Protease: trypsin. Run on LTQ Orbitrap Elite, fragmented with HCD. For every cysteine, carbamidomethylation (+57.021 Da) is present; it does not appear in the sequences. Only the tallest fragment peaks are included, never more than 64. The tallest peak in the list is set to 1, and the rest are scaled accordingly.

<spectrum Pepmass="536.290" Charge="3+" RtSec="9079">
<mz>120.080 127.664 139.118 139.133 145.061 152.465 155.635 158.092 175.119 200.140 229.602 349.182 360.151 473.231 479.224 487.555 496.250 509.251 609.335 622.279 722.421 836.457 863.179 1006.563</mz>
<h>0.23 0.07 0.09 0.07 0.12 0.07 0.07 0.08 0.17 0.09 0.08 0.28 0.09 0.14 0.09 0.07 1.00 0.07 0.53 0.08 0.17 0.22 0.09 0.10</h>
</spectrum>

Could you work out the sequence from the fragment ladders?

For the precursor at m/z 536.290 in charge state 3+, the neutral mass is 1605.848 Da.

y ladder, starting at 19.018 for water plus a proton, read from the C-terminus:
y1 175.119: +156.101 = R
y3 349.182: +174.063 = possibly S + S
y4 496.250: +147.068 = F
y5 609.335: +113.085 = L/I
y6 722.421: +113.086 = L/I
y7 836.457: +114.036 = N
y9 1006.563: +170.106 = a gap that could be A + V, or G + L/I
From the last y ion to the whole peptide (MH+): 600.29 = unidentified residues

b ladder as read from the N-terminus, with a proton (1.007) as the base:
b ion 145.061: +144.054 = a gap that could be G + S
b ion 360.151: +215.090 = a gap that could be N + T, or Q + S
b ion 473.231: +113.080 = L/I

Between the cleavages of b 473.231 and y 1006.563, by the precursor mass: 128.07 = Q

What the steps support is [gap 144.054][gap 215.090]LQ[gap 170.106]NLLF[gap 174.063]R; they leave the rest open. Each L may be isoleucine.

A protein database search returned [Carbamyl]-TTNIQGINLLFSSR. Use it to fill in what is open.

144.054 = [Carbamyl]-T (calculated 144.053)
215.090 = TN (calculated 215.091)
170.106 = GI (calculated 170.106)
174.063 = SS (calculated 174.064)
Calculated mass 1605.847 Da; observed 1605.848 Da.

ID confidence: 0.90
Peak identities:
F immonium: 120.080
b1: 145.061
y1-NH3: 158.092
y1: 175.119
y3: 349.182
b3: 360.151
b4: 473.231
y4-NH3: 479.224
y4: 496.250
y5: 609.335
y6: 722.421
y7: 836.457
y9: 1006.563